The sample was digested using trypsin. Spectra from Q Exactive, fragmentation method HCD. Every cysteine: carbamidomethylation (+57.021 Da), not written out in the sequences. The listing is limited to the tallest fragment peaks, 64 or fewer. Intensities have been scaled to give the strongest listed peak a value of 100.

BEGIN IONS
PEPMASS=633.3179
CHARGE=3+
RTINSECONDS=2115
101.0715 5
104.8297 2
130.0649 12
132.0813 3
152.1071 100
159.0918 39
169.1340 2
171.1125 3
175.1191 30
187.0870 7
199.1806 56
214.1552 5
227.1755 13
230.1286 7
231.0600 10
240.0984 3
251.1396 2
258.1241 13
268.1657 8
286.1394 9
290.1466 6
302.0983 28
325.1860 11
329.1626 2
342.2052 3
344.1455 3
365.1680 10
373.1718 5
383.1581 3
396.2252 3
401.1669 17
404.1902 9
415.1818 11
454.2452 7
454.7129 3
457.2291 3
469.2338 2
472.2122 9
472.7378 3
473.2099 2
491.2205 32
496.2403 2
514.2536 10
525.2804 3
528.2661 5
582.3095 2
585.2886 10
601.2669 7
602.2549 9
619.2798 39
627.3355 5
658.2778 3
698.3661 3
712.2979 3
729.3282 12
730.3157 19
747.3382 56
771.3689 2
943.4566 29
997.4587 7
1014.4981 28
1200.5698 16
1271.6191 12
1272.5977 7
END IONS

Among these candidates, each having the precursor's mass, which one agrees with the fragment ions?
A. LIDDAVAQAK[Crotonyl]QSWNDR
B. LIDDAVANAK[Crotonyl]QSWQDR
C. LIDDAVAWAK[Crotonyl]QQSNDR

(C)
The number of matched b and y ions is 11 for A, 10 for B and 16 for C.

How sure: very strong
Explained peaks: 101.07: Imm-Q, 159.09: Imm-W, 171.11: int. AV, 175.12: y_1, 199.18: a_2, 227.18: b_2, 230.13: int. AW-28, 231.06: int. DD, 258.12: int. AW, 268.17: int. AK[Crotonyl], 286.14: int. DAV, 290.15: y_2, 302.10: int. DDA, 325.19: int. K[Crotonyl]Q, 329.16: int. AWA, 342.21: b_3, 344.15: int. IDD, 365.17: y_6-18^2+, 396.23: int. AK[Crotonyl]Q, 401.17: int. DDAV, 404.19: y_3, 415.18: int. IDDA, 454.25: int. WAK[Crotonyl], 457.23: b_4, 473.21: y_4-18, 491.22: y_4, 525.28: int. AWAK[Crotonyl], 528.27: b_5, 601.27: y_5-18, 602.25: y_5-17, 619.28: y_5, 627.34: b_6, 698.37: b_7, 729.33: y_6-18, 730.32: y_6-17, 747.34: y_6, 943.46: y_7, 1014.50: y_8, 1200.57: y_9, 1271.62: y_10